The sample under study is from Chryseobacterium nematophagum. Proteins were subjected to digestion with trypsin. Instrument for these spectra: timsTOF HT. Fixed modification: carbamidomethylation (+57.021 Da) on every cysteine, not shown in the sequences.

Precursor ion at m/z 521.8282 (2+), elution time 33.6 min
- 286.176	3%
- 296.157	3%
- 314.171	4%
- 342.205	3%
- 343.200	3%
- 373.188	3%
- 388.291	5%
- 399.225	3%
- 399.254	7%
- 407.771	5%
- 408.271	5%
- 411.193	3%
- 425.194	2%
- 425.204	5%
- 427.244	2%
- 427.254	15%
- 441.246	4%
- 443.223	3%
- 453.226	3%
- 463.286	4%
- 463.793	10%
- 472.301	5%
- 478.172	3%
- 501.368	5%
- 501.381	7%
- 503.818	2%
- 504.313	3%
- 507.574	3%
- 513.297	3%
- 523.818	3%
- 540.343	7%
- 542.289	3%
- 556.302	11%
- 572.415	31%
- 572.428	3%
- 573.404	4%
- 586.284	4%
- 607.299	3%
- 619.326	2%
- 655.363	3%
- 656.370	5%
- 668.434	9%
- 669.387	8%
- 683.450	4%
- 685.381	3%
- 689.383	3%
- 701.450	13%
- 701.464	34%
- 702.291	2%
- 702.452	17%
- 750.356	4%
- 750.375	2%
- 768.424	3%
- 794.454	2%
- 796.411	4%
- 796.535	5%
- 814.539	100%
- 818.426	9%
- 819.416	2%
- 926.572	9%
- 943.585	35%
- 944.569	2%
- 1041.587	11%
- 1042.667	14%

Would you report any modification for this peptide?
None.

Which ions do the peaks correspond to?
814.539 y7, 943.585 y8, 572.415 y5, 427.254 internal LEAL, 701.450 y6, 926.572 y8-NH3, 501.381 y4, 399.254 y7-NH3 2+, 388.291 y3, 472.301 y8 2+, 796.535 y7-H2O, 407.771 y7 2+, 463.286 y8-H2O 2+, 683.450 y6-H2O, 314.171 internal LEA, 342.205 b3, 655.363 b6, 542.289 b5, 453.226 b4-H2O

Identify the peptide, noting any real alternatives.
VELEALIKK
How sure: almost certain

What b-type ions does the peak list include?
b3, b5 and b6.